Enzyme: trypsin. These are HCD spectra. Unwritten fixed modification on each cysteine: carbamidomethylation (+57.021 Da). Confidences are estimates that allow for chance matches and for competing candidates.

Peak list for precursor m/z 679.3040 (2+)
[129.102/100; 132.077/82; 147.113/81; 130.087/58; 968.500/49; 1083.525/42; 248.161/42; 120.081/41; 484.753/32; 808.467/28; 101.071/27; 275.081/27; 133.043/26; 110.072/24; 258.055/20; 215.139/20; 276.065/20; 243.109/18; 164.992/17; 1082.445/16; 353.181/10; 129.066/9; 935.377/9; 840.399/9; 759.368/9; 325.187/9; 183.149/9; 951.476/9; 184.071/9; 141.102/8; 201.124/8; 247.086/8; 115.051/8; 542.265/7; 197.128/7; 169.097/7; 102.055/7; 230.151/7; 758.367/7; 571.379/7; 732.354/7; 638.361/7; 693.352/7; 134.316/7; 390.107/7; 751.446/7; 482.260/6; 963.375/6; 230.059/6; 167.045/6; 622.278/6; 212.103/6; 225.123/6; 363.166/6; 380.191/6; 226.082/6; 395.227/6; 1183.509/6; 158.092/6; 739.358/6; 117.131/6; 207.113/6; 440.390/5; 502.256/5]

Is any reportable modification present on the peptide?
No reportable modification.

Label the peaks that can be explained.
y1-H2O (129.102), y1 (147.113), y1-NH3 (130.087), y8 (968.500), y9 (1083.525), y2 (248.161), immonium F (120.081), y8^2 (484.753), y7 (808.467), b2 (275.081), immonium C(cam) (133.043), b2-NH3 (258.055), int(CD) (276.065), a8 (935.377), y8-NH3 (951.476), a2 (247.086), y9^2 (542.265), y2-H2O (230.151), y5 (638.361), b3 (390.107), y6 (751.446), y4 (482.260), b8 (963.375), y10^2 (622.278), y3 (395.227)

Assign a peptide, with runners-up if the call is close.
NCDCGLRSFTK
How sure: 99%

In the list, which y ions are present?
y1, y2, y3, y4, y5, y6, y7, y8, y9 and y10.

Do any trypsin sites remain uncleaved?
The missed-cleavage count is 1, with no cut after R7.

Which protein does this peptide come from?
Suppressor of tumorigenicity 14 protein homolog (St14, P56677), residues 601 to 611.

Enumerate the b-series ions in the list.
b2, b3 and b8.